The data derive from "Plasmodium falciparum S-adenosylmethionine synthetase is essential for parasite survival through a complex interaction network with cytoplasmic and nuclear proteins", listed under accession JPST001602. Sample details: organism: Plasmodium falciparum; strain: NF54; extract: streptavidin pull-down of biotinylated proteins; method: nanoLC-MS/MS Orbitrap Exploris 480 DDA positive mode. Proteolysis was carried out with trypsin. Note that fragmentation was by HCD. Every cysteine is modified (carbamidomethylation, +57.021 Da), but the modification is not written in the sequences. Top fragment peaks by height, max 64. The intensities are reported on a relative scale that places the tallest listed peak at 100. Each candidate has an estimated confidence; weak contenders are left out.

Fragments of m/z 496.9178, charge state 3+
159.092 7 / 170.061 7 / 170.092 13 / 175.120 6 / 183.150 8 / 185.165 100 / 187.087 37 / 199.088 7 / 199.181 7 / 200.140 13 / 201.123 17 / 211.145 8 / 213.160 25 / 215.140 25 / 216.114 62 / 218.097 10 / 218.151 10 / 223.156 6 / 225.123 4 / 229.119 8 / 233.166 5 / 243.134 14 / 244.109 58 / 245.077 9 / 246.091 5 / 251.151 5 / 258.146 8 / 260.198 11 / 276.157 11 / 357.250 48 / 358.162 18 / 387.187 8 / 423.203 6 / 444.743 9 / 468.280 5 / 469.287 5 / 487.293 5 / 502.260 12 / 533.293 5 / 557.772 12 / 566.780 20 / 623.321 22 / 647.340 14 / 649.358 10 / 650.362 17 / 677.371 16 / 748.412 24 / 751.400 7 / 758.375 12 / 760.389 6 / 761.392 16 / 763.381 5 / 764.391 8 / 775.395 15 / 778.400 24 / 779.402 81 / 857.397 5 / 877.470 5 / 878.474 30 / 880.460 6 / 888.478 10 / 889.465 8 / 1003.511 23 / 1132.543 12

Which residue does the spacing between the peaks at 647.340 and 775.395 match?
Gap: 128.055 | Match: glutamine (Q) | Residue mass: 128.059

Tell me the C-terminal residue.
K (lysine).

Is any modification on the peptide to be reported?
None.

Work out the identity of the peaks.
- 276.157: y2 +EK
- 533.293: y4 +KE
- 647.340: y5 +N
- 775.395: y6 +Q
- 888.478: y7 +I
- 444.743: y7^2+
- 1003.511: y8 +D
- 502.260: y8^2+
- 1132.543: y9 +E
- 566.780: y9^2+
- 623.321: y10^2+ +I
- 244.109: b2 +GW
- 258.146: y2-18
- 387.187: y3-18
- 758.375: y6-17
- 557.772: y9-18^2+
- 216.114: a2
- 358.162: internal IED
- 159.092: Imm-W

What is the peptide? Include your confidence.
GWIEDIQNKEEK
Certainty: 0.99
Could also be: none close
Looks chimeric with: LVEYEPLK (2+), giving b2 213.160, y2 260.198, y3 357.250, y5 649.358, y6 778.400, y7 877.470